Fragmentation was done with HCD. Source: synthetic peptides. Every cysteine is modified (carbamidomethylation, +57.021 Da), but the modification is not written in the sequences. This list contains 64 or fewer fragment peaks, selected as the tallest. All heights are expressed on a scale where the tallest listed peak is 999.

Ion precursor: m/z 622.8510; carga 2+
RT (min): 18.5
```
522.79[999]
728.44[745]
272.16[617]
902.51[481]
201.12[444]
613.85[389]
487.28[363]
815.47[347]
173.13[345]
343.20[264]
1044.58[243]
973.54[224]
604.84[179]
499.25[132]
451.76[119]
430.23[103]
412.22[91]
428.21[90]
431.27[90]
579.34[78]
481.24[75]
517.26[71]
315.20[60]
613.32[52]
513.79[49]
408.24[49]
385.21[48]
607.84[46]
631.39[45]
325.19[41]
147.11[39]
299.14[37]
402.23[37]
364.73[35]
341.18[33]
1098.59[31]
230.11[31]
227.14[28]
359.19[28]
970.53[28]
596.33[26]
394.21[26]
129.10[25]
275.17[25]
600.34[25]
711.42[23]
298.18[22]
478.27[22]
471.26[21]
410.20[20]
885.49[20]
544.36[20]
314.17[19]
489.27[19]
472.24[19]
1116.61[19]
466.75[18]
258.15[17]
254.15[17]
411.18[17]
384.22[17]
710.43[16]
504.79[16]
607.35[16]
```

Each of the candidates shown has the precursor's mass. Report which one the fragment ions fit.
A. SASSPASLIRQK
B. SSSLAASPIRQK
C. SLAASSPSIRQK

The answer is SLAASSPSIRQK, option C.

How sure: confident
Annotation: y1 (147.11), y2 (275.17), y3 (431.27), y4 (544.36), y5 (631.39), y6 (728.44), y6++ (364.73), y7 (815.47), y7++ (408.24), y8 (902.51), y8++ (451.76), y9 (973.54), y9++ (487.28), y10 (1044.58), y10++ (522.79), y11++ (579.34), b2 (201.12), b3 (272.16), b4 (343.20), b5 (430.23), b6 (517.26), b10 (970.53), b11 (1098.59), y1-H2O (129.10), y2-NH3 (258.15), y6-H2O (710.43), y6-NH3 (711.42), y9-H2O++ (478.27), y10-H2O++ (513.79), b3-H2O (254.15), b4-H2O (325.19), b5-H2O (412.22), b6-H2O (499.25), a2 (173.13), a4 (315.20), a5 (402.23), a6 (489.27), precursor-H2O++ (613.85), internal-AAS (230.11), internal-PSI (298.18), internal-SPSI (385.21)